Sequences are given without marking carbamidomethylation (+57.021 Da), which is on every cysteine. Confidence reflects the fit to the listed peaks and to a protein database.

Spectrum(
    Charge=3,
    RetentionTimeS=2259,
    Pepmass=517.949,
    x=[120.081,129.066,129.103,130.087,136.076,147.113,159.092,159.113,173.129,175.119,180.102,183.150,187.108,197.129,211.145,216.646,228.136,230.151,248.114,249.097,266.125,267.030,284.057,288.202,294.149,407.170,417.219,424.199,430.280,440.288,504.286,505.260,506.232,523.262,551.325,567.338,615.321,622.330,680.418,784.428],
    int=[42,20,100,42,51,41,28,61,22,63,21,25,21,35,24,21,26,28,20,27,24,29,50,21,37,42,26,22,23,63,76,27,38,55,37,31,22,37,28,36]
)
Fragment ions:
  147.113 y(1)
  294.149 y(2)
  504.286 y(4)
  266.125 b(2)
  424.199 b(4)
  523.262 b(5)
  622.330 b(6)
  129.103 y(1)-18
  130.087 y(1)-17
  230.151 y(2)-64
  440.288 y(4)-64
  615.321 y(5)-17
  248.114 b(2)-18
  249.097 b(2)-17
  407.170 b(4)-17
  506.232 b(5)-17
Leading candidate: QHSAVVQAVQPLM[Oxidation]K (prob. 99%)
Molecular formula: C67H114N20O20S; Monoisotopic mass: 1550.8239 Da; Share of listed intensity explained: 47%; Backbone bonds with an ion: 7 of 13; From protein: Ketol-acid reductoisomerase (NADP(+)) (ilvC, B4F1U6); Location: 110-123

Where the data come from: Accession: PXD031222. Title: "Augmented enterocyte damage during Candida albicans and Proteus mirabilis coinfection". Species listed for the study: Candida albicans and Proteus mirabilis HI4320. The sample: strain: HI4320; medium: KBM cell culture medium; treatment: none (unconditioned medium); time: 5 h. Cleaved with trypsin. The instrument used was Q Exactive HF.